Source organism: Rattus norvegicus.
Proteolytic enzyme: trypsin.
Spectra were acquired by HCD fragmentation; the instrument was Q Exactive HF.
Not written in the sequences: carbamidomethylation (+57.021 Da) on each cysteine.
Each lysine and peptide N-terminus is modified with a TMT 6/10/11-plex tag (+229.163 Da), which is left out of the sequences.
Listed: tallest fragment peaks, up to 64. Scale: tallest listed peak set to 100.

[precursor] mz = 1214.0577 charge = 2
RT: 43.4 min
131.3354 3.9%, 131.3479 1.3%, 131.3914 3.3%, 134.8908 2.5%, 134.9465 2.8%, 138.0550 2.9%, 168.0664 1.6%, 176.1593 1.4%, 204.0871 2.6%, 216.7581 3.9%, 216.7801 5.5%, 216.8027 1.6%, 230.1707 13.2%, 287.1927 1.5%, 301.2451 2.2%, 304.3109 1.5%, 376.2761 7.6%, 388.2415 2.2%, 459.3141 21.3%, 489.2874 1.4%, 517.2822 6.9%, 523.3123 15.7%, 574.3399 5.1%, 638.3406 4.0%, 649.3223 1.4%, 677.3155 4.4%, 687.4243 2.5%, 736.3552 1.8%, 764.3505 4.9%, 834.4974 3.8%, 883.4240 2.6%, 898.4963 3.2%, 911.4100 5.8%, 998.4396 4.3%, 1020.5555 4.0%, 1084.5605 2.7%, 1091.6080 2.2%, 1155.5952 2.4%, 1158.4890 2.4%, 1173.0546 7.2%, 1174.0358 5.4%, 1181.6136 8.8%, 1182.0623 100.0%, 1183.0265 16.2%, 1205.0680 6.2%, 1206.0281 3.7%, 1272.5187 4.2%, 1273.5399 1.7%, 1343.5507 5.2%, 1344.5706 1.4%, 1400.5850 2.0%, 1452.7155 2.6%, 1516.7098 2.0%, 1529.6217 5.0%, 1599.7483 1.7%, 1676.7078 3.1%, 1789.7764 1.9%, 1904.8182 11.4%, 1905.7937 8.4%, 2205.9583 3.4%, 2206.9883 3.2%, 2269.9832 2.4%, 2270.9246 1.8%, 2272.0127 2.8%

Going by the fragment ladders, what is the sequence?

The precursor's neutral mass is 2426.101 Da, given m/z 1214.0577 and charge 2+.

y ladder as read from the C-terminus, with water plus a proton (19.018) as the base:
y1 376.2761: +357.2583 = K(+229.16)
y2 523.3123: +147.0362 = M(+15.99)
y3 638.3406: +115.0283 = D
y5 898.4963: +260.1557 = maybe F + L/I; order not shown
y? 1084.5605: +186.0642 = maybe W, or A + D, or E + G; order not shown
y? 1155.5952: +71.0347 = A
y? 1516.7098: +361.1146 = an unread stretch
What is left from the last y ion to MH+: 910.40 = an unread stretch

b ladder, read from the N-terminal end, beginning with a proton (1.007):
b1 287.1927: +286.1854 = G with the terminal +229.16
b2 388.2415: +101.0488 = T
b3 517.2822: +129.0407 = E
b4 677.3155: +160.0333 = C(+57.02)
b5 764.3505: +87.0350 = S
b6 911.4100: +147.0595 = F
b7 998.4396: +87.0296 = S
b8 1158.4890: +160.0494 = C(+57.02)
b9 1272.5187: +114.0297 = N
b10 1343.5507: +71.0320 = A
b11 1400.5850: +57.0343 = G
b12 1529.6217: +129.0367 = E
b13 1676.7078: +147.0861 = F
b14 1789.7764: +113.0686 = L/I
b15 1904.8182: +115.0418 = D
Step from the last b ion to MH+ less water: 504.28 = maybe K(+229.16) + M(+15.99); order not shown

Match = GTECSFSCNAGEFLDM(ox)K, mass (calc.) = 2426.096 Da. Note that the steps do not separate L from I.

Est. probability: 0.99
Fragment assignments: 376.2761 is y1, 523.3123 is y2, 638.3406 is y3, 898.4963 is y5, 1084.5605 is y7, 1155.5952 is y8, 1516.7098 is y11, 287.1927 is b1, 388.2415 is b2, 517.2822 is b3, 677.3155 is b4, 764.3505 is b5, 911.4100 is b6, 998.4396 is b7, 1158.4890 is b8, 1272.5187 is b9, 1343.5507 is b10, 1400.5850 is b11, 1529.6217 is b12, 1676.7078 is b13, 1789.7764 is b14, 1904.8182 is b15, 459.3141 is y2-CH4SO, 574.3399 is y3-CH4SO, 687.4243 is y4-CH4SO, 834.4974 is y5-CH4SO, 1020.5555 is y7-CH4SO, 489.2874 is a3, 649.3223 is a4, 736.3552 is a5, 883.4240 is a6, 1182.0623 is precursor-CH4SO^2, 1205.0680 is precursor-H2O^2, 230.1707 is intact tag